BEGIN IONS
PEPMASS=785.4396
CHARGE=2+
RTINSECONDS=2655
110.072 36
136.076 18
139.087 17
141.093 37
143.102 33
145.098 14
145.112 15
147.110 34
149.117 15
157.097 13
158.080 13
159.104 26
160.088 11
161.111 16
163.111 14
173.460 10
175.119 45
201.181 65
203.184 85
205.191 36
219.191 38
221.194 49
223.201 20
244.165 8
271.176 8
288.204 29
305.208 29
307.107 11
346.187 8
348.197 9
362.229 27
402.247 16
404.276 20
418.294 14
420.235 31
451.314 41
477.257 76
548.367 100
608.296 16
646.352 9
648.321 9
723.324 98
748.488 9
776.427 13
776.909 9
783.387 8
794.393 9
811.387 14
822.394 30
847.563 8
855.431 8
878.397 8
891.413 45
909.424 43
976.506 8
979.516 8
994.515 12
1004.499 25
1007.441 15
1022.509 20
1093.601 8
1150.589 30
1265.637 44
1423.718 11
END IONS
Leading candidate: [iTRAQ8plex]-GDMDVSLPK[iTRAQ8plex] (almost certain)
Backbone bonds with an ion: 8 of 8; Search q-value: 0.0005; Precursor neutral mass: 1568.865 Da; Residues the ladder does not order: none
Annotation: b1 (362.229) | y1 (451.314) | b2 (477.257) | y2 (548.367) | b3 (608.296) | b4 (723.324) | y4 (748.488) | prec-H2O++ (776.427) | a5 (794.393) | b5 (822.394) | y5 (847.563) | b6-H2O (891.413) | b6 (909.424) | a7 (994.515) | b7-H2O (1004.499) | b7 (1022.509) | y7 (1093.601)
Apparently also in the isolation window: [iTRAQ8plex]-DGNGYISAAELR (2+), giving y1 (175.119) | y2 (288.204) | y6 (646.352) | b4 (648.321) | b5 (811.387) | y9 (979.516)

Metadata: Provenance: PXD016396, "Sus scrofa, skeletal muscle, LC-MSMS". The sample under study is from Sus scrofa domesticus. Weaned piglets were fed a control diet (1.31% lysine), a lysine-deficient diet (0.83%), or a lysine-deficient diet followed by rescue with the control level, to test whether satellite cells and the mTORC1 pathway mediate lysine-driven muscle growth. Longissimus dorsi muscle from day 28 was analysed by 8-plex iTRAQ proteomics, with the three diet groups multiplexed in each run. The sample: run type: fraction series; strain: Duroc x Landrace x Large White crossbred; material: longissimus dorsi skeletal muscle; multiplexed diets: control (1.31% lysine), lysine deficiency (0.83% lysine), lysine rescue, pooled reference; fraction: 10. Protein cleavage by trypsin. Data were collected with HCD fragmentation on Orbitrap Fusion.